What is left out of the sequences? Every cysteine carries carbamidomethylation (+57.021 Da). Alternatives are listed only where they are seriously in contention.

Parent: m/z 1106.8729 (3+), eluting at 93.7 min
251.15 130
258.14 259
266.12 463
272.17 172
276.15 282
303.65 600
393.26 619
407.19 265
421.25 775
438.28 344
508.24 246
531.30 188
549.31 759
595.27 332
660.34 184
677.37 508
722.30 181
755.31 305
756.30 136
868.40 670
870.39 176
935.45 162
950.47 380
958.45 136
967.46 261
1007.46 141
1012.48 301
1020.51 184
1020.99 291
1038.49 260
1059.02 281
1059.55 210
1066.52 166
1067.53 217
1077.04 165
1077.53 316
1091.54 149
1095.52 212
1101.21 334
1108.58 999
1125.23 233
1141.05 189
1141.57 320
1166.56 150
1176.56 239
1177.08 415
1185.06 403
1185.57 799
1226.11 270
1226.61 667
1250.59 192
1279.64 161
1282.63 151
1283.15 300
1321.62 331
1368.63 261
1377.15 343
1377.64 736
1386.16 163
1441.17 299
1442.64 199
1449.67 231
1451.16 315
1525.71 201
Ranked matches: {"LGLHQQGSEPSYLDRTEQLQAVLCSTMEK": "99%"}
Modified residues: only the fixed ones
Chemical formula: C140H228N40O49S2
Error: -1.6 ppm
Protein match: WD repeat-containing protein 18 (WDR18, Q9BV38)
Residues: 361-389
Measured neutral mass: 3317.597 Da
Order not shown by the fragments: L1-H4, G7-E9, P10-D14, R15-Q18, E28-K29
Assigned peaks: 251.15 -> internal LH, 258.14 -> y2-18, 266.12 -> internal HQ, 276.15 -> y2, 393.26 -> a4, 407.19 -> y3, 421.25 -> b4, 508.24 -> y4, 531.30 -> b5-18, 549.31 -> b5, 595.27 -> y5, 660.34 -> b6-17, 677.37 -> b6, 755.31 -> y6, 868.40 -> y7, 950.47 -> b9, 967.46 -> y8, 1020.51 -> b18^2, 1038.49 -> y9, 1077.04 -> b19^2, 1101.21 -> precursor-17^3, 1141.05 -> b20^2, 1166.56 -> y10, 1176.56 -> b21^2, 1185.06 -> y20^2, 1185.57 -> y20^2 iso1, 1226.11 -> b22^2, 1226.61 -> b22^2 iso1, 1279.64 -> y11, 1282.63 -> b23^2, 1321.62 -> y23^2, 1377.15 -> y24-17^2, 1377.64 -> y24-17^2 iso1, 1441.17 -> y25-17^2, 1449.67 -> y25^2, 1525.71 -> b14

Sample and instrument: Organisms in this study: Caenorhabditis elegans and Homo sapiens. The digest was prepared with trypsin. The mass spectrometer used was Q Exactive HF, with HCD as the fragmentation method.